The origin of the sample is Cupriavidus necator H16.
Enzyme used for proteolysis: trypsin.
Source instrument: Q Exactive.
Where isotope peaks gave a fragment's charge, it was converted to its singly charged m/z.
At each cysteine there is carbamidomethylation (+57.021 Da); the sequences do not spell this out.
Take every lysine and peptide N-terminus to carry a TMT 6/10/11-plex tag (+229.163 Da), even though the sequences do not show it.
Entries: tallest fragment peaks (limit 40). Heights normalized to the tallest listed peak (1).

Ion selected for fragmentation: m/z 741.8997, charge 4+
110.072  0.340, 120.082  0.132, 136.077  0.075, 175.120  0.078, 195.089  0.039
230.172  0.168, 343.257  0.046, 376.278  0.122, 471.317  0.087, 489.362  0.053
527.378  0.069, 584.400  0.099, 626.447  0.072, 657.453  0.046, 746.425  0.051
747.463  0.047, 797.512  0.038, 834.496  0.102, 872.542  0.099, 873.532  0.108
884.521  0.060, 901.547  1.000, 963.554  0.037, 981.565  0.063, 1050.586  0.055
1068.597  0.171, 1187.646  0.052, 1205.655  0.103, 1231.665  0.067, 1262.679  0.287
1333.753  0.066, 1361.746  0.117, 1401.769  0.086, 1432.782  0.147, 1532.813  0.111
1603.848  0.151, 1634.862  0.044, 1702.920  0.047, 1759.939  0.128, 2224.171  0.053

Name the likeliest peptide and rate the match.
* IQIYSFSHGVAMAVTNDPANSKR | confident, 99%

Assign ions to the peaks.
901.547: y6, 110.072: imm(H), 1262.679: b9, 1068.597: b7, 230.172: whole tag, 1603.848: y13, 1432.782: b11, 120.082: imm(F), 1759.939: y15, 1361.746: b10, 1532.813: y12, 1205.655: b8, 834.496: b5, 584.400: b3, 471.317: b2, 1401.769: y11, 175.120: y1, 136.077: imm(Y), 1231.665: y9, 1333.753: a10, 981.565: b6, 884.521: y6-NH3, 1050.586: b7-H2O, 1187.646: b8-H2O, 1702.920: y14, 747.463: b4, 343.257: b1, 1634.862: b13, 195.089: HG internal, 963.554: b6-H2O